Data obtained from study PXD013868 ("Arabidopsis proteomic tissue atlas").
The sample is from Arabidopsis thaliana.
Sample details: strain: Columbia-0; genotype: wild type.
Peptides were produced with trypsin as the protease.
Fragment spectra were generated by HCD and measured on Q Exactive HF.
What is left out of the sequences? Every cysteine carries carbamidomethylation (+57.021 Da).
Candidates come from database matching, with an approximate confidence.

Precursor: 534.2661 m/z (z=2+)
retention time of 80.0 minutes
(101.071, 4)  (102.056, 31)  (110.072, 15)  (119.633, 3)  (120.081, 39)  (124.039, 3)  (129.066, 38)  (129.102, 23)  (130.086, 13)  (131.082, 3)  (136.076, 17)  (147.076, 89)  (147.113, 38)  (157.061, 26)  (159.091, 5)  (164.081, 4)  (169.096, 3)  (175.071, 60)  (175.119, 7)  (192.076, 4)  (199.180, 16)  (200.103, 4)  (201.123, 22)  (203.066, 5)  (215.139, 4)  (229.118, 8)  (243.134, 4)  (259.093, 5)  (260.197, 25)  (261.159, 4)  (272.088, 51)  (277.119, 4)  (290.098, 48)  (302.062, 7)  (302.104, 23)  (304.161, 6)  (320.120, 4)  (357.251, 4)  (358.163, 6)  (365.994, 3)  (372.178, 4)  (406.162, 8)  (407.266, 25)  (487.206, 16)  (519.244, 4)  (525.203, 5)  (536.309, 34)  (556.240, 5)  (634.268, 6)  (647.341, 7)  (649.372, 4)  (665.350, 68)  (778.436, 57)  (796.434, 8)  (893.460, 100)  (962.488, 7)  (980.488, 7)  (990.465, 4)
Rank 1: SSDLEEFLK
ID confidence: 0.99
Molecular formula: C47H74N10O18 | Precursor error: -0.6 ppm | Share of listed intensity explained: 80% | Bonds covered: 8 of 8 | Observed mass: 1066.518 Da | Stretches of unproven order: none
Ion assignments:
147.113: y1
260.197: y2
407.266: y3
536.309: y4
665.350: y5
778.436: y6
893.460: y7
980.488: y8
175.071: b2
290.098: b3
129.102: y1-H2O
130.086: y1-NH3
647.341: y5-H2O
962.488: y8-H2O
157.061: b2-H2O
272.088: b3-H2O
147.076: a2
201.123: internal DL-CO
203.066: internal SD
215.139: internal LE-CO
229.118: internal DL
243.134: internal LE
259.093: internal EE
261.159: internal FL
277.119: internal EF
358.163: internal DLE
372.178: internal LEE
406.162: internal EEF
487.206: internal DLEE
519.244: internal LEEF
102.056: Imm-E
120.081: Imm-F